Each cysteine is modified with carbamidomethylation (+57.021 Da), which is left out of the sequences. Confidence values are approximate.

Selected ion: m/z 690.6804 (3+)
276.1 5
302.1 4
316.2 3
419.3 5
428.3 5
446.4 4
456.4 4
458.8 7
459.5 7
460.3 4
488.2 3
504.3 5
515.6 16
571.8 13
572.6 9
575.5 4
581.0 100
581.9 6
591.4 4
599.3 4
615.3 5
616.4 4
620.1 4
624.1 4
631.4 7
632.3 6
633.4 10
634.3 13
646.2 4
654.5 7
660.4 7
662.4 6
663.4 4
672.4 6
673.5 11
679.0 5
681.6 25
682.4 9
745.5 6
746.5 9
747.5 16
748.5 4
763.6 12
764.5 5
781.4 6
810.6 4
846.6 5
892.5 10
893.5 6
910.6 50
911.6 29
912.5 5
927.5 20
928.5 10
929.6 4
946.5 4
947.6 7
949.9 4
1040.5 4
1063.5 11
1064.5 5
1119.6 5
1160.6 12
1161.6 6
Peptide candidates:
- LHAAVLSAFPPGQSTSDDTR [90%]
Molecular formula: C89H140N26O31; Share of listed intensity explained: 42%; Bonds covered: 5 of 19; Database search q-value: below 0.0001
Annotation: y2 at 276.1, b10²⁺ at 504.3, y11-H2O²⁺ at 571.8, b12-H2O²⁺ or y11-NH3²⁺ at 572.6, y11²⁺ at 581.0, y12²⁺ at 654.5, b8-H2O at 745.5, b8 at 763.6, b8 isotope at 764.5, y7 at 781.4, y8-NH3 or b9-H2O at 892.5, b9 or y18²⁺ at 910.6, y10 at 1063.5, y10 isotope at 1064.5, y11 at 1160.6

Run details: Sample species: Cutibacterium granulosum DSM 20700. Proteins were digested with trypsin. Mass spectrometer: Orbitrap Fusion Lumos. Fragmentation method: CID. Fragment tolerance: 0.5 m/z.